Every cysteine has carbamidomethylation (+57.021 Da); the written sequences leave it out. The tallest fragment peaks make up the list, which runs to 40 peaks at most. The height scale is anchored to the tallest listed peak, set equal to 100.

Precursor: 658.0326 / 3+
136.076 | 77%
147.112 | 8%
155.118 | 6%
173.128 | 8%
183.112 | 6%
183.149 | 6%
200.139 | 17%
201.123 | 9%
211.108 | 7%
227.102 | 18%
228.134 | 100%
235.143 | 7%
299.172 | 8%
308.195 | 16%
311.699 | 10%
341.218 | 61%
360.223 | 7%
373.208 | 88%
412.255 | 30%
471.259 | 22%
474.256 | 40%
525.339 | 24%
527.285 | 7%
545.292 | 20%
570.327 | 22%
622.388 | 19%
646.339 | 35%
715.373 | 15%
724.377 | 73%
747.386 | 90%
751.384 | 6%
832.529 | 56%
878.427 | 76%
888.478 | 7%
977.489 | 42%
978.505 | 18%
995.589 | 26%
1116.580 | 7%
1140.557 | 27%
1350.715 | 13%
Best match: INLIAPPLYVMTTATPEK [0.98]
PTMs: none; Elemental formula: C91H150N20O26S; Theoretical neutral mass: 1971.0751 Da; Error: +0.4 ppm; Cleavages seen: 13 of 17; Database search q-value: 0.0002; Stretches of unproven order: I1-N2, I4-A5, P7-L8, P16-E17
Labelled peaks:
136.076 | 77% (Y immonium)
147.112 | 8% (y1+)
155.118 | 6% (?)
173.128 | 8% (?)
183.112 | 6% (?)
183.149 | 6% (?)
200.139 | 17% (a2+)
201.123 | 9% (?)
211.108 | 7% (b2-NH3+)
227.102 | 18% (PE internal)
228.134 | 100% (b2+)
235.143 | 7% (?)
299.172 | 8% (?)
308.195 | 16% (PPL internal)
311.699 | 10% (?)
341.218 | 61% (b3+)
360.223 | 7% (?)
373.208 | 88% (y3+)
412.255 | 30% (NLIA internal)
471.259 | 22% (PPLY internal)
474.256 | 40% (y4+)
525.339 | 24% (b5+)
527.285 | 7% (y5-H2O+)
545.292 | 20% (y5+)
570.327 | 22% (PPLYV internal)
622.388 | 19% (b6+)
646.339 | 35% (y6+)
715.373 | 15% (y13-H2O++)
724.377 | 73% (y13++)
747.386 | 90% (y7+)
751.384 | 6% (y14-NH3++)
832.529 | 56% (b8+)
878.427 | 76% (y8+)
888.478 | 7% (?)
977.489 | 42% (y9+)
978.505 | 18% (?)
995.589 | 26% (b9+)
1116.580 | 7% (?)
1140.557 | 27% (y10+)
1350.715 | 13% (?)

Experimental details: Sample details: material: salivary glands (mature females); extract: soluble protein, trypsin digest. Digestion: trypsin. The spectra were recorded on Q Exactive Plus.